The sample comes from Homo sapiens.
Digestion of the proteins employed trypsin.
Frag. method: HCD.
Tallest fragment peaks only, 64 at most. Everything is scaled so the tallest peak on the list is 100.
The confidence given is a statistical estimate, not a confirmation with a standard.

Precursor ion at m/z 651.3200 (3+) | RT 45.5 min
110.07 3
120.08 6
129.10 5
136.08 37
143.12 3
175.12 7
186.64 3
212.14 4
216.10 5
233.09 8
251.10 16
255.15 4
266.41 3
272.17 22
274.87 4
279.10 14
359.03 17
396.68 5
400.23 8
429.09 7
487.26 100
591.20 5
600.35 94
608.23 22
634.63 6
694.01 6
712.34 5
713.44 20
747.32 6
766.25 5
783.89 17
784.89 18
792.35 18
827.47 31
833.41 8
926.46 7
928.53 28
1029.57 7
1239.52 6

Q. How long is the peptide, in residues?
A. It has 18 residues.

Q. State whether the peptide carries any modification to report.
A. No, none to report.

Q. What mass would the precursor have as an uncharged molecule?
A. M = (m/z − 1.00728) × 3 = 1950.938 Da.

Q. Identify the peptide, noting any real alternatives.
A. YDGSGQIAMTTNLLSQPR
P(correct): 0.90

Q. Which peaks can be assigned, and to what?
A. 136.08 -> imm. Y, 175.12 -> y1, 216.10 -> internal TN, 251.10 -> a2, 255.15 -> y2-NH3, 272.17 -> y2, 279.10 -> b2, 400.23 -> y3, 487.26 -> y4, 591.20 -> b6-NH3, 600.35 -> y5, 608.23 -> b6, 713.44 -> y6, 792.35 -> b8, 827.47 -> y7, 928.53 -> y8, 1029.57 -> y9, 1239.52 -> b12

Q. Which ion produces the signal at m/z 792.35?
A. The annotation at m/z 792.35 is b8, which stands for the first 8 residues (YDGSGQIA), charge 1+.

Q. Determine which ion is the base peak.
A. You are looking at y4 at m/z 487.26, which corresponds to the last 4 residues (SQPR), charge 1+.

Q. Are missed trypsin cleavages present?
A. Zero missed sites.